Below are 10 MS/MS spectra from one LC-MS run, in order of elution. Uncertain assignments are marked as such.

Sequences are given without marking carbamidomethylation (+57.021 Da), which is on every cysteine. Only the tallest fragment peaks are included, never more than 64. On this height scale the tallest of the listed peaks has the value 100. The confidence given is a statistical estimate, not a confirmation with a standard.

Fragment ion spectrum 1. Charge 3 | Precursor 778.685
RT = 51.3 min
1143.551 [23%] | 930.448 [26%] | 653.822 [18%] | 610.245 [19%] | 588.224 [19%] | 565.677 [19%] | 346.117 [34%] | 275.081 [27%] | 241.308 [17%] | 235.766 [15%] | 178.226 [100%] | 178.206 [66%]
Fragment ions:
- b2, 275.081
- b3, 346.117
- y8, 930.448
- y11, 1143.551
Top hit: NCAVSCAGEK(+114.04)GGVAEACPNIR (low)

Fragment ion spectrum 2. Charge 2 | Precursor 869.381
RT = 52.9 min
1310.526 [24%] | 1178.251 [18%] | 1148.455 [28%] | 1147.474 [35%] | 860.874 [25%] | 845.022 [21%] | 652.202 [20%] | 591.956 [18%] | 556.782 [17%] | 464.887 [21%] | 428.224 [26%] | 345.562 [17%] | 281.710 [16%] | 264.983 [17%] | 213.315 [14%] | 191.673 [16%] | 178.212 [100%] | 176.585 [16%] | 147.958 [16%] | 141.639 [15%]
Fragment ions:
- b3, 428.224
- precursor-NH3++, 860.874
- y10, 1147.474
- y11, 1310.526
Top hit: GQK(+114.04)YFDSGDYNMAK (low)

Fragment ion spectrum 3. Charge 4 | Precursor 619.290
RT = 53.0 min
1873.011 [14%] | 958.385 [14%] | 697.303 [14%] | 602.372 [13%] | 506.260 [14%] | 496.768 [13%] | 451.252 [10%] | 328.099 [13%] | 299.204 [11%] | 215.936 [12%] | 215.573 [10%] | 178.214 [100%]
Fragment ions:
- b12+++, 506.260
- y6, 697.303
- y8, 958.385
Top hit: HQLVHTGEK(+114.04)PFQCTFEGCGK (low)

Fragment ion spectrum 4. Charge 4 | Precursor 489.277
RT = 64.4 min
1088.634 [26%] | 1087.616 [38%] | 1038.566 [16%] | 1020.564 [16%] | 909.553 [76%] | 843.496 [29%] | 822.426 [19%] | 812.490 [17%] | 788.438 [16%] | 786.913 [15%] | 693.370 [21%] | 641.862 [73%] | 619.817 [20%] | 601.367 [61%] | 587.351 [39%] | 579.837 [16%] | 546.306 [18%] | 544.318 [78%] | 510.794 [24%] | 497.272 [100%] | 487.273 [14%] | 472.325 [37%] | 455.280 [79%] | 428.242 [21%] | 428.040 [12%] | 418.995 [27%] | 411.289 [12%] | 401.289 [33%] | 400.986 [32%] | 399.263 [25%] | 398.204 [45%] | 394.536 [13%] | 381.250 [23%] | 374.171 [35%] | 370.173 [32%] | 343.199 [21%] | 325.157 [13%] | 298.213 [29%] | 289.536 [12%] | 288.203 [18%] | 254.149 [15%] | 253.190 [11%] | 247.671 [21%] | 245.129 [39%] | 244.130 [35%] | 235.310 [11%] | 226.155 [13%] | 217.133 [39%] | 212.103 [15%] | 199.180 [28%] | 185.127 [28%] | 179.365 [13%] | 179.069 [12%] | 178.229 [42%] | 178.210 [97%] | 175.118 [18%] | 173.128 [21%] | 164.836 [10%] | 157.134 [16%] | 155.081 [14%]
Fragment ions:
- a2, 157.134
- b2, 185.127
- b3, 298.213
- internal PFE, 374.171
- internal AILT, 399.263
- y10+++, 428.242
- y7++, 455.280
- y8-H2O++, 510.794
- y4, 587.351
- y10++, 641.862
- y6, 812.490
- y7, 909.553
Top hit: IAILTCPFEPPKPK(+114.04)TK (fairly high)
Modified residues: a diglycine remnant of ubiquitin on K14
Share of listed intensity explained: 26%
From protein: T-complex protein 1 subunit epsilon (CCT5, P48643)
Species: Homo sapiens
Order not shown by the fragments: I1-A2, L4-C6, P7-E9, P11-K12, P13-K16

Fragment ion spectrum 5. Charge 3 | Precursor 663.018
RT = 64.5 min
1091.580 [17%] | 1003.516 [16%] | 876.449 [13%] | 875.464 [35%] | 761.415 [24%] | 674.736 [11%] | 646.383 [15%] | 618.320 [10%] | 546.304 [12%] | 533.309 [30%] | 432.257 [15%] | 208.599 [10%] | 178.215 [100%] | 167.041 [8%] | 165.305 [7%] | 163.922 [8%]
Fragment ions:
- y4, 432.257
- y5, 533.309
- y6, 646.383
- y7, 761.415
- y8, 875.464
- y9, 1003.516
Top hit: QMK(+114.04)LLQQQNDITGLSR (fairly high)
Modified residues: a diglycine remnant of ubiquitin on K3
Share of listed intensity explained: 41%
From protein: E3 ubiquitin-protein ligase TRIM33 (TRIM33, Q9UPN9)
Species: Homo sapiens
Order not shown by the fragments: Q1-Q7, G13-R16

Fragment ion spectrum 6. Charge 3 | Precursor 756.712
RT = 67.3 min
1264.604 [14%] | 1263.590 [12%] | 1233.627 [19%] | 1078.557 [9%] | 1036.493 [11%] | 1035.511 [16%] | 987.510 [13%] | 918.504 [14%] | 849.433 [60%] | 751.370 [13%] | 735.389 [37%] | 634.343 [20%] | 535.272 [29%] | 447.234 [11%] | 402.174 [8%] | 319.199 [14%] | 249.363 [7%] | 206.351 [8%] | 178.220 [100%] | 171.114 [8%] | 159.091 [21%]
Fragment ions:
- imm W, 159.091
- b2, 171.114
- y3, 319.199
- internal WNT, 402.174
- internal GK(+114.04)F, 447.234
- y5, 535.272
- y6, 634.343
- y7, 735.389
- y8, 849.433
- b8, 918.504
- y9, 1035.511
- b12, 1233.627
- y12, 1263.590
- y12 13C, 1264.604
Top hit: IGSGK(+114.04)FTLSGGNWNTVSETAK (fairly high)
Modified residues: a diglycine remnant of ubiquitin on K5
Share of listed intensity explained: 64%
From protein: Ribosomal protein S6 kinase alpha-1 (RPS6KA1, Q15418)
Species: Homo sapiens
Order not shown by the fragments: I1-G2, S3-L8, G10-N12, S17-E18, T19-K21

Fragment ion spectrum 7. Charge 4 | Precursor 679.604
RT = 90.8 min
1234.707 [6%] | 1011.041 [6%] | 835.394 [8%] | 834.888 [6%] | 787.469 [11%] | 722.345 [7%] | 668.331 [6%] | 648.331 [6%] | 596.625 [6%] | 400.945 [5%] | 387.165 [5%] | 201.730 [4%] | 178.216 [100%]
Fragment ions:
- y8, 787.469
- b12++, 834.888
- b12++ 13C, 835.394
Top hit: RFEIPDEEHCLK(+114.04)FLSAVLAAQK (low)

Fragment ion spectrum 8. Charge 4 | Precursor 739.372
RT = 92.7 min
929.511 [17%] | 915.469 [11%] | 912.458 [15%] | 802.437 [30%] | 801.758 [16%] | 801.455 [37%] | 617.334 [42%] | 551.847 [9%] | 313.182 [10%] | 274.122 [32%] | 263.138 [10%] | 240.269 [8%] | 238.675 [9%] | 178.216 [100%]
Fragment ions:
- b2, 274.122
- y5, 617.334
- y7, 801.455
- y19+++, 801.758
- y8, 929.511
Top hit: LCYDPDFEK(+114.04)LKPEYLQALPEMLK (very low) or LCYDPDFEKLK(+114.04)PEYLQALPEMLK (very low)
The doubt is over which residue is modified.

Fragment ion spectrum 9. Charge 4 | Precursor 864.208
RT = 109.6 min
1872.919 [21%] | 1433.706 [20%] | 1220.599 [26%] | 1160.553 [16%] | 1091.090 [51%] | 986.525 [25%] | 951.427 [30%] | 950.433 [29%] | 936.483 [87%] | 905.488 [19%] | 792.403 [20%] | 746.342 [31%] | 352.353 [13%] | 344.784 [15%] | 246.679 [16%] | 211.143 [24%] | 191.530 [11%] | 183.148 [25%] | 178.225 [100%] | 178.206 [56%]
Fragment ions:
- internal PI-CO, 183.148
- internal PI, 211.143
- b6, 746.342
- y6, 792.403
- y7, 905.488
- y15++, 936.483
- b8, 950.433
- y18++, 1091.090
- y10, 1220.599
- y12, 1433.706
Top hit: VM(+15.99)QEEIFGPILPIVPVK(+114.04)NVDEAINFINER (fairly high)
Modified residues: oxidation on M2 and a diglycine remnant of ubiquitin on K17
Share of listed intensity explained: 52%
From protein: Aldehyde dehydrogenase family 3 member A2 (ALDH3A2, P51648)
Species: Homo sapiens
Order not shown by the fragments: V1-I6, F7-G8, P9-L11, P12-V14, P15-K17, N18-V19, D20-A22, N24-R29

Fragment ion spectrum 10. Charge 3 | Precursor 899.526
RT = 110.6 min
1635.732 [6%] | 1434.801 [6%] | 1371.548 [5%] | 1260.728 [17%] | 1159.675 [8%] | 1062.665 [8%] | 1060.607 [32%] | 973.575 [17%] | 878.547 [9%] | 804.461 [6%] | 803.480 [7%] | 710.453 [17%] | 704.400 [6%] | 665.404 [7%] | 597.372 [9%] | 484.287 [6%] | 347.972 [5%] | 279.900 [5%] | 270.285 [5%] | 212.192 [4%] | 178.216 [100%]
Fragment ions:
- b4, 484.287
- b5, 597.372
- y6, 704.400
- b6, 710.453
- b8, 878.547
- y9, 973.575
- y10, 1060.607
- b10, 1062.665
- y11, 1159.675
- y12, 1260.728
Top hit: IAGK(+114.04)IIPAIATTTATVSGLVALEMIK (fairly high)
Modified residues: a diglycine remnant of ubiquitin on K4
Share of listed intensity explained: 45%
From protein: Ubiquitin-like modifier-activating enzyme 6 (UBA6, A0AVT1)
Species: Homo sapiens
Order not shown by the fragments: I1-K4, P7-A8, I9-A10, T11-A14, G18-V20, A21-K26

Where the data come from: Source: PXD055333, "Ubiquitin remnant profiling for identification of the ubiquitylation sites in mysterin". The sample under study is from Homo sapiens. HEK293T lysates trypsin-digested; K-ε-GG ubiquitin remnant peptides enriched (PTMScan kit); EASY-nLC 1200 C18 120-min gradient; Orbitrap Fusion Lumos DDA, HCD 30%. The sample: strain: HEK293T; material: cells; extract: K-ε-GG ubiquitin remnant peptide enrichment. The proteins were cleaved with trypsin. Fragment spectra were generated by HCD and measured on Orbitrap Fusion Lumos.